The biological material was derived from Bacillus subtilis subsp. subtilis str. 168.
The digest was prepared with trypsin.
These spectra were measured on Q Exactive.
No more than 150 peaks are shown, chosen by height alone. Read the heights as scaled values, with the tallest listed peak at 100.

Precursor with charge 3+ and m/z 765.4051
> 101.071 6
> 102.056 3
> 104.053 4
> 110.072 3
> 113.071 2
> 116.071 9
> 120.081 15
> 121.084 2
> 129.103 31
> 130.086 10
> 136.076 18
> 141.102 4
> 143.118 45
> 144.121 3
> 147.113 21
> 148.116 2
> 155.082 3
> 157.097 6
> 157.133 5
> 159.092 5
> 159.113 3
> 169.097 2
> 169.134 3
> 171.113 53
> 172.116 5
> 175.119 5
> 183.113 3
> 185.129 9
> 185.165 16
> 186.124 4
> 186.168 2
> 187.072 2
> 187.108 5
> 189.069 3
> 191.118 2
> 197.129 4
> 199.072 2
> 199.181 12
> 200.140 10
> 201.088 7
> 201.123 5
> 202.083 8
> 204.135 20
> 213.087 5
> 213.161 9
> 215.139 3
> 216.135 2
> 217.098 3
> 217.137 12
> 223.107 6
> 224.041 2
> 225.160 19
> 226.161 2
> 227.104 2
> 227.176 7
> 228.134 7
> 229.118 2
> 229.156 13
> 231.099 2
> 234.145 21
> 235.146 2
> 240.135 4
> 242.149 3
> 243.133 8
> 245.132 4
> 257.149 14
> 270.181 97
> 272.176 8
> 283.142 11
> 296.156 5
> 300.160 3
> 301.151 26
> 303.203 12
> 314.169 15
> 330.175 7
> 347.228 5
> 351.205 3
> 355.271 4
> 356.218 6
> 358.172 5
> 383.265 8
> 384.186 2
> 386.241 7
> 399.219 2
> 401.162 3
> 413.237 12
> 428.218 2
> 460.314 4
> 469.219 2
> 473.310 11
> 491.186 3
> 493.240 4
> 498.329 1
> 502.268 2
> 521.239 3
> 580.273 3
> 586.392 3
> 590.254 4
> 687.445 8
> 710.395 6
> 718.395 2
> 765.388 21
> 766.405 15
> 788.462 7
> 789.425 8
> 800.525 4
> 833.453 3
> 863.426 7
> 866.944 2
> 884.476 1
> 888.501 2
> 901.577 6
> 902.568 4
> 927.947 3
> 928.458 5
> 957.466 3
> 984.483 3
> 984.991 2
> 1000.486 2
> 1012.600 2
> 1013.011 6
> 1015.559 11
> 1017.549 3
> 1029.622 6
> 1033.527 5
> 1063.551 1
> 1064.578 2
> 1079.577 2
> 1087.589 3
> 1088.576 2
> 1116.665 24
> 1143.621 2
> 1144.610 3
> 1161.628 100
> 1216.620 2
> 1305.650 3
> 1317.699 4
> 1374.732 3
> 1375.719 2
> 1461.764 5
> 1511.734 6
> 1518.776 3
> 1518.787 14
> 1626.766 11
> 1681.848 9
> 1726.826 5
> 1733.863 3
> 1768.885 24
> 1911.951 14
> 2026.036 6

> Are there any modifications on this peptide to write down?
Yes, the peptide carries methylation on E5.

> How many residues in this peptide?
Length: 22 residues.

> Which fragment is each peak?
147.113 [y1+], 234.145 [y2+], 347.228 [y3+], 460.314 [y4+], 788.462 [y7+], 1064.578 [y9+], 1161.628 [y10+], 1317.699 [y12+], 1374.732 [y13+], 1461.764 [y14+], 1518.787 [y15+], 1681.848 [y16+], 1768.885 [y17+], 1911.951 [y18+], 1013.011 [y19++], 171.113 [b2+], 270.181 [b3+], 383.265 [b4+], 129.103 [y1-H2O+], 130.086 [y1-NH3+], 216.135 [y2-H2O+], 1143.621 [y10-H2O+], 1144.610 [y10-NH3+], 143.118 [a2+], 355.271 [a4+], 157.097 [internal GV], 169.134 [internal VP-CO], 183.113 [internal LS-H2O], 185.165 [internal IV-CO], 187.072 [internal EG], 197.129 [internal VP], 199.181 [internal IL-CO], 201.123 [internal LS], 202.083 [internal GSG], 213.087 [internal E[Methyl]S-H2O], 213.161 [internal IV], 227.176 [internal IL], 229.118 [internal DI], 229.156 [internal IE[Methyl]-CO], 231.099 [internal E[Methyl]S], 257.149 [internal IE[Methyl]], 301.151 [internal SGGV], 356.218 [internal VIE[Methyl]], 102.056 [imm. E], 120.081 [imm. F], 136.076 [imm. Y], 121.084 [imm. F isotope], 144.121 [a2+ isotope], 148.116 [y1+ isotope], 172.116 [b2+ isotope], 186.168 [internal IV-CO isotope]

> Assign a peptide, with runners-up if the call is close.
#1 GIVIE[Methyl]SYGSGGVPFEGRDILSK, 0.90

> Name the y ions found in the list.
y1, y2, y3, y4, y7, y9, y10, y12, y13, y14, y15, y16, y17, y18 and y19.

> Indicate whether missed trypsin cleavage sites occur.
Total missed: 1 (after R17).

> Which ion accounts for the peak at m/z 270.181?
Peak m/z 270.181 -> b3+: the first 3 residues (GIV), charge 1+.

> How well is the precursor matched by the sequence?
By calculation the m/z is 765.4057, which means an error of -0.8 ppm.